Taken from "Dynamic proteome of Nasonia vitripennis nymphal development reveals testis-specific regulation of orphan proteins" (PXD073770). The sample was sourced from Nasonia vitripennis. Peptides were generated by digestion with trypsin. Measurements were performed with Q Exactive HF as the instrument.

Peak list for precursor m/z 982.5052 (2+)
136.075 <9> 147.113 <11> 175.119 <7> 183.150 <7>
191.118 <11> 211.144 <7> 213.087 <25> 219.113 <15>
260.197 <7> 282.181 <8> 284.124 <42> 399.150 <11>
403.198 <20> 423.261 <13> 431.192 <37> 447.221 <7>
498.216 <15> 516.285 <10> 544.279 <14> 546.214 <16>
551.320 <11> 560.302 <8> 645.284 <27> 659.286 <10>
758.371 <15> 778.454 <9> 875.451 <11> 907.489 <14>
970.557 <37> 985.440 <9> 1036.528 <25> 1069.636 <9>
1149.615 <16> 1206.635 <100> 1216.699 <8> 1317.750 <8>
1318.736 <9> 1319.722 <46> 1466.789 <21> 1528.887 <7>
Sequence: VDPDAFIGLEENLQYLK
Match probability: 99%
Alternative assignments: none in contention
Mods: none | Chemical formula: C90H138N20O29 | Precursor error: +1.0 ppm | Matched intensity: 73% | Bond coverage: 11 of 16 | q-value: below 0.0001 | Measured neutral mass: 1962.996 Da
Ions assigned:
Y immonium	136.075
y1	147.113
int AF-CO	191.118
int DP	213.087
int AF	219.113
y2	260.197
int PDA	284.124
int DPDA	399.150
y3	423.261
int PDAF	431.192
int DAFI	447.221
b5	498.216
int PDAFI	544.279
y4	551.320
b6	645.284
b7	758.371
y15++	875.451
y7	907.489
y8	1036.528
y9	1149.615
y10	1206.635
y11	1319.722
y12	1466.789